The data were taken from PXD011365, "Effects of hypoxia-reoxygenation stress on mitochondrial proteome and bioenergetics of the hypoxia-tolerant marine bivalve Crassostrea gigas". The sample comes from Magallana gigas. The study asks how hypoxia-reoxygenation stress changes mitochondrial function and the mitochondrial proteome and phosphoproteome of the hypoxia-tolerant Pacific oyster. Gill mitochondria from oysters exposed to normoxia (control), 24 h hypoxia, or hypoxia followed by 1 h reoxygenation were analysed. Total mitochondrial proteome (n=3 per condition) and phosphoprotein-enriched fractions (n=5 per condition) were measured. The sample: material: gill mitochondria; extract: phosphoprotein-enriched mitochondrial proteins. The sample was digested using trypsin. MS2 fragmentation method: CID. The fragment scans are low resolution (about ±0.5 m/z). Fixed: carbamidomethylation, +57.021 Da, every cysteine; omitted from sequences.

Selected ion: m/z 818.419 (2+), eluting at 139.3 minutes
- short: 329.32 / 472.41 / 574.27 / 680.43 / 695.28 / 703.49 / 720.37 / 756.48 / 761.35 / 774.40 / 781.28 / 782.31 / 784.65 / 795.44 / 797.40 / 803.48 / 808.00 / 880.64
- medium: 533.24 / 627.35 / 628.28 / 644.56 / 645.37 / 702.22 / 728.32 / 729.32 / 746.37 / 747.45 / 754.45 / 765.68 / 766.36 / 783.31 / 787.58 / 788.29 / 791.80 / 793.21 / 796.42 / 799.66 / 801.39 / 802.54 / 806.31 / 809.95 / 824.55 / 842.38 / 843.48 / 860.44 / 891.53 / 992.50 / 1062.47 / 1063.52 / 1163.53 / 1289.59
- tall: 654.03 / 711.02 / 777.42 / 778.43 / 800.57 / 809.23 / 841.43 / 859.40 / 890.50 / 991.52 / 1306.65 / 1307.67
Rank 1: NTNPFATLPFGFGPR (99%)
Modifications: none
Formula: C77H110N20O20
Calculated monoisotopic mass: 1634.8205 Da
Matched intensity: 64%
Bonds covered: 10 of 14
Neutral mass: 1634.823 Da
Residues the ladder does not order: P4-F5, G11-F12, G13-R15
Ion assignments: y3 at 329.32, y5 at 533.24, b5 at 574.27, b6-H2O at 627.35, b6-NH3 at 628.28, b6 at 645.37, y12(2+) at 654.03, y6 at 680.43, y13(2+) at 711.02, b7-H2O at 728.32, b7-NH3 at 729.32, b7 at 746.37, y14(2+) at 761.35, y7 at 777.42, y7 isotope at 778.43, p-H2O(2+) at 809.23, b8-H2O at 841.43, b8 at 859.40, b8 isotope at 860.44, y8 at 890.50, y8 isotope at 891.53, y9 at 991.52, y9 isotope at 992.50, y10 at 1062.47, y10 isotope at 1063.52, y12 at 1306.65, b12 at 1307.67